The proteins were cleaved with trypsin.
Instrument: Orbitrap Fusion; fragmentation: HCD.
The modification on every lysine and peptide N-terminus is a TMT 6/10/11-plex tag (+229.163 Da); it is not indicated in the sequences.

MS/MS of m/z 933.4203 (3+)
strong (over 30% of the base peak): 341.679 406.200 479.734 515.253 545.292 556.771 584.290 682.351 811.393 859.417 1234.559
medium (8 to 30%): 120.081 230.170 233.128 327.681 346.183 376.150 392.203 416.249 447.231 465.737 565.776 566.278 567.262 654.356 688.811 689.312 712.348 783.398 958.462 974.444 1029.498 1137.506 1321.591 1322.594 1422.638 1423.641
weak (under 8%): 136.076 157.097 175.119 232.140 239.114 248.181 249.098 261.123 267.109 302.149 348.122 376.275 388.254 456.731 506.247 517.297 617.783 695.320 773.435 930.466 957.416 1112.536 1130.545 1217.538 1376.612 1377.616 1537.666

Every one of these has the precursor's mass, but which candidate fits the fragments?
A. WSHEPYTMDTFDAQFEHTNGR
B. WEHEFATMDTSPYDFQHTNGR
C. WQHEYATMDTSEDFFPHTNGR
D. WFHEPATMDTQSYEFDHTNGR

WEHEFATMDTSPYDFQHTNGR, listed as B. How many b and y ions does each candidate match? 15 for A, 28 for B, 6 for C and 6 for D.

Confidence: 0.99
What each peak is: 175.12 y_1+, 232.14 y_2+, 346.18 y_3+, 447.23 y_4+, 584.29 y_5+, 712.35 y_6+, 859.42 y_7+, 974.44 y_8+, 1137.51 y_9+, 1234.56 y_10+, 617.78 y_10++, 1321.59 y_11+, 1422.64 y_12+, 1537.67 y_13+, 416.25 b_1+, 545.29 b_2+, 682.35 b_3+, 341.68 b_3++, 811.39 b_4+, 406.20 b_4++, 958.46 b_5+, 479.73 b_5++, 1029.50 b_6+, 515.25 b_6++, 1130.55 b_7+, 565.78 b_7++, 1376.61 b_9+, 688.81 b_9++, 566.28 y_5-H2O+, 567.26 y_5-NH3+, 695.32 y_6-NH3+, 957.42 y_8-NH3+, 1217.54 y_10-NH3+, 506.25 b_6-H2O++, 1112.54 b_7-H2O+, 556.77 b_7-H2O++, 388.25 a_1+, 517.30 a_2+, 654.36 a_3+, 783.40 a_4+, 930.47 a_5+, 233.13 internal-PY-CO, 239.11 internal-HT, 249.10 internal-EH-H2O, 261.12 internal-PY, 267.11 internal-EH, 348.12 internal-TMD, 376.15 internal-PYD, 120.08 Imm-F, 136.08 Imm-Y, 230.17 tag ion, 689.31 b_9++ 13C, 1322.59 y_11+ 13C, 1377.62 b_9+ 13C, 1423.64 y_12+ 13C